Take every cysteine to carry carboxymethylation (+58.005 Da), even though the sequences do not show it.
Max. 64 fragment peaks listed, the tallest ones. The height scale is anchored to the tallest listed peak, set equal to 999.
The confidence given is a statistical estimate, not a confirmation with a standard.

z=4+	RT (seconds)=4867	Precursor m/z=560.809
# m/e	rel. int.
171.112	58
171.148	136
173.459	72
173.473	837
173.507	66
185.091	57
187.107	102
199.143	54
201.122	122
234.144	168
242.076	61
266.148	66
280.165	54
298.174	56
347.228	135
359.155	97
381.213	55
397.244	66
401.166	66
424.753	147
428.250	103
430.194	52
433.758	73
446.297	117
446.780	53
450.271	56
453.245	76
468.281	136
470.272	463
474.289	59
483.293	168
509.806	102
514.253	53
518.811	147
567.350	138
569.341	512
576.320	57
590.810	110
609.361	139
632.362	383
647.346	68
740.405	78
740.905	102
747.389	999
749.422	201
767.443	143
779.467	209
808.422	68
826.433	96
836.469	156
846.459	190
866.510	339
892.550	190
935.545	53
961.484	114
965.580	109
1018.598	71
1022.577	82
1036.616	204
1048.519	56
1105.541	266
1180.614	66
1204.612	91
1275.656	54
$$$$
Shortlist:
1. KQNVVPTVVAVGSDVDADVLSK - firm, 99%
Modified residues: none
Formula: C97H166N26O34
Neutral mass: 2239.207 Da
Order not shown by the fragments: K1-V4, P6-T7, A17-D18, S21-K22
Fragment matches: y7 = 747.389, b5 = 569.341, b4 = 470.272, y6 = 632.362, b8 = 866.510, y11 = 1105.541, b10 = 1036.616, y8 = 846.459, b9++ = 483.293, y2 = 234.144, b8-H2O++ = 424.753, b10++ = 518.811, b7 = 767.443, PTVVAV internal = 567.350, PTVVA internal = 468.281, VV-CO internal = 171.148, y3 = 347.228, TV internal = 201.122, y4 = 446.297, y9 = 961.484, b9 = 965.580, b10-H2O++ = 509.806, VGSD internal = 359.155, y12 = 1204.612, b4-NH3 = 453.245, b8++ = 433.758, b10-H2O = 1018.598, VVPT internal = 397.244, DVDA internal = 401.166, b9-H2O++ = 474.289, VA internal = 171.112, y10 = 1048.519, VPT internal = 298.174, y13 = 1275.656, VPT-H2O internal = 280.165, VV internal = 199.143

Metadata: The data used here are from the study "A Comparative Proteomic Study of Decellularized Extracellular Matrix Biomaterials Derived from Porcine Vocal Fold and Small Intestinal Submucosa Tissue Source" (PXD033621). Material from Sus scrofa was analysed. Conditions of this sample: material: small intestinal submucosa; treatment: decellularized (commercial). The digest was prepared with trypsin. For these measurements the instrument was Orbitrap Fusion.